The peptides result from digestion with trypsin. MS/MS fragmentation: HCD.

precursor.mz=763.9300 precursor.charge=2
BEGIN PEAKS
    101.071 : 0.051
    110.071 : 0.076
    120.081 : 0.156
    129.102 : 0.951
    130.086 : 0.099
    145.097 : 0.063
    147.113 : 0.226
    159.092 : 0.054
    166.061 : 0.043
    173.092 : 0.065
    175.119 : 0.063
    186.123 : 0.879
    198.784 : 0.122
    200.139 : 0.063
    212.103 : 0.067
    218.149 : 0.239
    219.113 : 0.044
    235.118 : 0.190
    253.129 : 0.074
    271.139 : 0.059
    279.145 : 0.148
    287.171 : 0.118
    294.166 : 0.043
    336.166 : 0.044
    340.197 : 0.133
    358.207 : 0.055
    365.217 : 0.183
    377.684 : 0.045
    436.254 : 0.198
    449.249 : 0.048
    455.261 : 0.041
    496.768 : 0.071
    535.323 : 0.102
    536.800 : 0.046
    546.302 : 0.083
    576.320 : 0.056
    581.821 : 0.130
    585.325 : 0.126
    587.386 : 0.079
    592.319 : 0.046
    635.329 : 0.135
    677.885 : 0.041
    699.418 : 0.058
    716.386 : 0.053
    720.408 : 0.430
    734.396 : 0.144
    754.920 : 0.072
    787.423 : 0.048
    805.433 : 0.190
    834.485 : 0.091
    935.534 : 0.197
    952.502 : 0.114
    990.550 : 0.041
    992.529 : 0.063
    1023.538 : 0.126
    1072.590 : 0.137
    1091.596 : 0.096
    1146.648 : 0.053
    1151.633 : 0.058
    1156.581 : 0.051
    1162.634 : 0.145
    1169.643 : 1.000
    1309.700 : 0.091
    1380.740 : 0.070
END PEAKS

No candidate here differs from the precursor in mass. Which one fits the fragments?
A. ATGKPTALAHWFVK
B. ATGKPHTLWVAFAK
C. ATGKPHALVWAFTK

Answer B: ATGKPHTLWVAFAK. b and y ions matched: 12 for A, 24 for B and 12 for C.

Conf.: 0.99
Peak annotations: 110.071 imm H, 120.081 imm F, 129.102 y1-H2O, 130.086 y1-NH3, 145.097 a2, 147.113 y1, 159.092 imm W, 173.092 b2, 186.123 internal GK, 200.139 y2-H2O, 212.103 b3-H2O, 218.149 y2, 219.113 internal AF, 235.118 internal PH, 287.171 internal TGK, 336.166 internal PHT, 340.197 b4-H2O, 358.207 b4, 365.217 y3, 436.254 y4, 449.249 internal PHTL, 455.261 b5, 496.768 b9²⁺, 535.323 y5, 536.800 y9²⁺, 546.302 b10²⁺, 576.320 y10-H2O²⁺, 581.821 b11²⁺, 585.325 y10²⁺, 592.319 b6, 635.329 internal PHTLW, 677.885 y12²⁺, 734.396 internal PHTLWV, 754.920 precursor-H2O²⁺, 834.485 y7, 935.534 y8, 992.529 b9, 1072.590 y9, 1091.596 b10, 1151.633 y10-H2O, 1162.634 b11, 1169.643 y10, 1309.700 b12, 1380.740 b13